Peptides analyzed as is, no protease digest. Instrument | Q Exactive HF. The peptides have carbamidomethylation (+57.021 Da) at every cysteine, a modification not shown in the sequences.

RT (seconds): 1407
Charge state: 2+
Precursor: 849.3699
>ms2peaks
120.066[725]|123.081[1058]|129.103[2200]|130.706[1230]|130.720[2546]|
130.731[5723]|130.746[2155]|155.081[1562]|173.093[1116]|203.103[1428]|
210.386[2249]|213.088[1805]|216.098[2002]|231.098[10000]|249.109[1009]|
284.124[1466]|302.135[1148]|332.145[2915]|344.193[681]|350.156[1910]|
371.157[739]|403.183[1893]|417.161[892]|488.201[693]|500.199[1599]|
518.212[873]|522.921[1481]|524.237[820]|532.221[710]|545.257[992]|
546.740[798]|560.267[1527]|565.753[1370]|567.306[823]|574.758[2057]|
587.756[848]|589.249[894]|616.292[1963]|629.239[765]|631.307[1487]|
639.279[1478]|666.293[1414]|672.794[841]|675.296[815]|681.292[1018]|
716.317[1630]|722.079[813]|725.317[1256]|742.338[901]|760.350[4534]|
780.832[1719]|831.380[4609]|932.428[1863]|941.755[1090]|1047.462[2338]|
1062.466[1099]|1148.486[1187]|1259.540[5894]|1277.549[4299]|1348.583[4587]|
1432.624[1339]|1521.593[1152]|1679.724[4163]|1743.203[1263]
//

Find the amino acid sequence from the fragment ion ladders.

Converting the precursor at m/z 849.3699 (2+) to neutral mass gives 1696.725 Da.

y ladder as read from the C-terminus, with water plus a proton (19.018) as the base:
y1 120.066: +101.048 = T
y2 249.109: +129.043 = E
y3 350.156: +101.047 = T
Remaining mass between the last y ion and MH+: 1347.58 = an open gap

b ladder, read from the N-terminal end, beginning with a proton (1.007):
b2 216.098: +215.091 = maybe N + T, or Q + S; order not shown
b3 344.193: +128.095 = K
b5 560.267: +216.074 = maybe D + T, or E + S; order not shown
b6 631.307: +71.040 = A
b7 760.350: +129.043 = E
b8 831.380: +71.030 = A
b9 932.428: +101.048 = T
b10 1047.462: +115.034 = D
b12 1277.549: +230.087 = maybe E + T; order not shown
b13 1348.583: +71.034 = A
The last b ion falls 331.14 short of MH+ minus water, which corresponds to an open gap

Result: <215.091>K<216.074>AEATD<230.087>ATET, incomplete where a mass is shown.

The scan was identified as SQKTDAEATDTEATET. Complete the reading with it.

215.091 = SQ (calculated 215.091)
216.074 = TD (calculated 216.075)
230.087 = TE (calculated 230.090)
The whole peptide comes to 1696.728 Da, against 1696.725 measured.

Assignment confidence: 99%
Assignments: 120.07 (y1), 155.08 (int(AT-H2O)), 173.09 (int(AT)), 216.10 (b2), 231.10 (y2-H2O), 249.11 (y2), 284.12 (int(EAT-H2O)), 302.14 (int(EAT)), 332.15 (y3-H2O), 344.19 (b3), 350.16 (y3), 403.18 (y4-H2O), 417.16 (int(TDAE)), 524.24 (b10++), 532.22 (y5-H2O), 560.27 (b5), 565.75 (b11-H2O++), 574.76 (b11++), 631.31 (b6), 639.28 (b12++), 666.29 (b13-NH3++), 716.32 (b14-H2O++), 725.32 (b14++), 742.34 (b7-H2O), 760.35 (b7), 780.83 (b15-H2O++), 831.38 (b8), 932.43 (b9), 1047.46 (b10), 1259.54 (b12-H2O), 1277.55 (b12), 1348.58 (b13), 1432.62 (b14-NH3)